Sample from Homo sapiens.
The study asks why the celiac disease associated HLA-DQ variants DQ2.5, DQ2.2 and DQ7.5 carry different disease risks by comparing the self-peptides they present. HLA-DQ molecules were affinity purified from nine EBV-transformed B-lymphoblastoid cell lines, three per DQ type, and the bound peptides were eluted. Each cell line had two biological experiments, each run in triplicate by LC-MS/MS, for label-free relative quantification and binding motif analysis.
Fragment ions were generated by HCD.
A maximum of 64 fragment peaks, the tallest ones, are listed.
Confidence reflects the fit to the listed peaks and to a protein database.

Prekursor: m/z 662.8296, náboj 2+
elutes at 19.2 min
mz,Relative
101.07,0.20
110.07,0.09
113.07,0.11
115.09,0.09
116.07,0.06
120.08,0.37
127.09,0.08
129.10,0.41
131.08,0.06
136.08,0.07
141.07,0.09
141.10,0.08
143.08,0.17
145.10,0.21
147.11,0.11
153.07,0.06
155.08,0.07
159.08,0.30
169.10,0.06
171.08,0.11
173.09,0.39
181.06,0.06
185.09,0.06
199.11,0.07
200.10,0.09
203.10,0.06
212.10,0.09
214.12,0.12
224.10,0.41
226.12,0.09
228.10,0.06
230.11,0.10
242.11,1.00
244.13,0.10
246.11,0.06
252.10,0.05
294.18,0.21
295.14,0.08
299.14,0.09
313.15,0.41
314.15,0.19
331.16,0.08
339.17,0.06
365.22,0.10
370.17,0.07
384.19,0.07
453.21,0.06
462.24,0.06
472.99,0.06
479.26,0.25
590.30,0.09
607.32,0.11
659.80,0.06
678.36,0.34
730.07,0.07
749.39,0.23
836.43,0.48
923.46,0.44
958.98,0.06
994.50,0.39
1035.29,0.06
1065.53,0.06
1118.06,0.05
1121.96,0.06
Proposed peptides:
1) ASTAASSAAQNAFK, probability 0.99
PTMs: none
Error: +2.1 ppm
Bonds covered: 12 of 13
Protein match: Secretory carrier-associated membrane protein 1 (SCAMP1, O15126)
Residues: 321-334
Residues the ladder does not order: A1-S2
Fragment assignments:
101.07,Q immonium
115.09,AA-28 internal
120.08,F immonium
129.10,y1-18
131.08,a2
141.07,b2-18
143.08,AA internal
145.10,TA-28 internal
147.11,y1
155.08,TA-18 internal
159.08,b2
173.09,TA internal
200.10,AQ internal
212.10,AAS-18 internal
226.12,TAA-18 internal
228.10,ASS-18 internal
230.11,AAS internal
242.11,b3-18
244.13,TAA internal
246.11,ASS internal
294.18,y2
313.15,b4-18
314.15,AQN internal
331.16,b4
365.22,y3
384.19,b5-18
462.24,y9^2+
479.26,y4
590.30,y5-17
607.32,y5
678.36,y6
749.39,y7
836.43,y8
923.46,y9
994.50,y10
1065.53,y11